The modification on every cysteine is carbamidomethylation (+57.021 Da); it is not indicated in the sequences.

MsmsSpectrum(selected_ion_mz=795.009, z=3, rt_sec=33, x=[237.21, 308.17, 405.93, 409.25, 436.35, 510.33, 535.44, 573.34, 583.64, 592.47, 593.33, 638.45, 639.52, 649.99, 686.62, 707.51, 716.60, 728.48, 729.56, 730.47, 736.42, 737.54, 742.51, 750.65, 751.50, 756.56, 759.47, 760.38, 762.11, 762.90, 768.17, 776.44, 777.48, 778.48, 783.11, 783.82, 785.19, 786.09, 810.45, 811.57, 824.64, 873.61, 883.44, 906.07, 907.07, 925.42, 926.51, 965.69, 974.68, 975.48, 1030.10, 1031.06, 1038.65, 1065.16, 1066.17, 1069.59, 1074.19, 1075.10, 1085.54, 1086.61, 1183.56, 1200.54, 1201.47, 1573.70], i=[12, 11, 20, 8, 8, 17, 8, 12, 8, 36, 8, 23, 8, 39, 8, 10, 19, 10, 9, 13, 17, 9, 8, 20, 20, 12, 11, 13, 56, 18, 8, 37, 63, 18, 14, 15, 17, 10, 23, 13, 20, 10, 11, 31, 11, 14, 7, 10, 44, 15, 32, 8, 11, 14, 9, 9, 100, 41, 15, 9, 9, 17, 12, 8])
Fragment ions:
ion	m/z
y3 +YAR	409.25
y4 +T	510.33
y5 +K	638.45
y7 +GD	810.45
y7^2	405.93
y8 +D	925.42
y10^2 +GS	535.44
y11 +N	1183.56
y11^2	592.47
y12^2 +D	649.99
y13^2 +D	707.51
y15^2 +FS	824.64
y16^2 +Y	906.07
y17^2 +H	974.68
y18^2 +Q	1038.65
y19^2 +A	1074.19
y19^3	716.60
y20^3 +H	762.11
b2 +VH	237.21
b3 +A	308.17
b4 +Q	436.35
b5 +H	573.34
b6 +Y	736.42
b7 +F	883.44
b9 +SD	1085.54
b10 +D	1200.54
b14	1573.70
b16^2 +GD	873.61
y17-H2O^2	965.69
y19-H2O^2	1065.16
y10 or b19^2	1069.59
y5+i	639.52
b6+i	737.54
y7+i	811.57
y8+i	926.51
b9+i	1086.61
b10+i	1201.47
Proposed sequence: VHAQHYFSDDNGSDGDKTYAR (almost certain, 99%)
Formula: C101H143N31O37 | Calculated mass: 2382.0261 Da | Backbone bonds with an ion: 16 of 20 | Measured neutral mass: 2382.005 Da

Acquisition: Enzyme used for proteolysis: trypsin. The experiment used LTQ Orbitrap Velos as its mass spectrometer. The fragment scans are low resolution (about ±0.5 m/z).